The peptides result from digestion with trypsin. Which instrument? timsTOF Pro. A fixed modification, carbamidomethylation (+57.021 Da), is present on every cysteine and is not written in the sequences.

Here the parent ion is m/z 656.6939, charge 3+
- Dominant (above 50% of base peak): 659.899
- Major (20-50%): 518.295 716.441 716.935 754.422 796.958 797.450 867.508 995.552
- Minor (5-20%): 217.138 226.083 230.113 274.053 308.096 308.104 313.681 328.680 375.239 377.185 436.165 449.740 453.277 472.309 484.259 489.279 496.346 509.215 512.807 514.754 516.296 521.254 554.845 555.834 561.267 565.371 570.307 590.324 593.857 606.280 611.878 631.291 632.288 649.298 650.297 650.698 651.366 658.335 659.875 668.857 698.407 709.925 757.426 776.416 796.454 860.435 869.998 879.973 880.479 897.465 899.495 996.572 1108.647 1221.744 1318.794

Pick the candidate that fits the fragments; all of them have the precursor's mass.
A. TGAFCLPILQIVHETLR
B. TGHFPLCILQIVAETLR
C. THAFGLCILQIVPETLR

A, sequence TGAFCLPILQIVHETLR.

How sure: very strong
Fragment annotation:
230.113 b3
377.185 b4
436.165 GAFC internal
484.259 CLPI internal
489.279 y8-H2O 2+
518.295 y4
565.371 PILQI internal
632.288 b6-H2O
650.297 b6
650.698 precursor-H2O 3+
659.899 y11 2+
716.441 y12 2+
754.422 y6
796.454 y13 2+
796.958 y13 2+ iso1
860.435 b8
867.508 y7
869.998 y14 2+
995.552 y8
1108.647 y9
1221.744 y10
1318.794 y11